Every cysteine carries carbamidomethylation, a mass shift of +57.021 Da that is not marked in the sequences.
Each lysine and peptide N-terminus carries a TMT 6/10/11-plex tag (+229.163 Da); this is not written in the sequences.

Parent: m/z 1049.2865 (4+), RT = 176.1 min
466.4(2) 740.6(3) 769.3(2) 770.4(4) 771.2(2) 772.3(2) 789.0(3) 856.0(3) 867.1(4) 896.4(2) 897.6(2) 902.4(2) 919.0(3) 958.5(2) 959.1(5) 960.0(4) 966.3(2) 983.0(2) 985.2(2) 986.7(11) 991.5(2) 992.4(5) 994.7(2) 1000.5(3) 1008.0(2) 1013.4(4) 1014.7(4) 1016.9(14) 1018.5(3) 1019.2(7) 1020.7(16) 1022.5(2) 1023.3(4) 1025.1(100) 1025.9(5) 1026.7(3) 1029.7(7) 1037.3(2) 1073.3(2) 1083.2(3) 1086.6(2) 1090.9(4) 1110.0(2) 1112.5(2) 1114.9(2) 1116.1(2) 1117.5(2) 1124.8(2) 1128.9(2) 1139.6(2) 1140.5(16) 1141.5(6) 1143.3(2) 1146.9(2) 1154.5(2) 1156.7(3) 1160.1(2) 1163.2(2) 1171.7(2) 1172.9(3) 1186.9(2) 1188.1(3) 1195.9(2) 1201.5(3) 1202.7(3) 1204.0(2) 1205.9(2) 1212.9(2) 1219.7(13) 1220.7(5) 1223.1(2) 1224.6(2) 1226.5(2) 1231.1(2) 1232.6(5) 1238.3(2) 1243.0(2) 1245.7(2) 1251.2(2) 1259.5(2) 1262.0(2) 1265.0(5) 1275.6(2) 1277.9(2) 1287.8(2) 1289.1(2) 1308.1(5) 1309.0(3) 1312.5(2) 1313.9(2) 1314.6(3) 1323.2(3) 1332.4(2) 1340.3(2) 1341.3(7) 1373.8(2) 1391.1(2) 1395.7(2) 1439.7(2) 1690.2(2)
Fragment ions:
m/z 896.4: b6
m/z 986.7: b21-H2O+++ or y24-H3PO4+++
m/z 1025.1: parent-H3PO4++++
m/z 1140.5: b8
m/z 1141.5: b8 iso1
m/z 1204.0: b19-H3PO4++
m/z 1219.7: y11
m/z 1220.7: y11 iso1
Rank 1: GSYMEVEDNRS(+79.97)QVETEDLILKPGVVHVIDIDR (confidence 0.55); GSYMEVEDNRSQVET(+79.97)EDLILKPGVVHVIDIDR (confidence 0.35)
The site of the modification is ambiguous.

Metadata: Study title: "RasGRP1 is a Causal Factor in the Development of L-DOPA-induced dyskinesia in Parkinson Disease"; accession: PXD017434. Species: Mus musculus. Recorded for this sample: material: striatum; treatment: L-DOPA; extract: phosphopeptide enrichment (Fe-NTA). Digestion was done with trypsin. Recorded with CID fragmentation (instrument: Orbitrap Fusion). Fragment masses are of low resolution, good to about 0.5 m/z.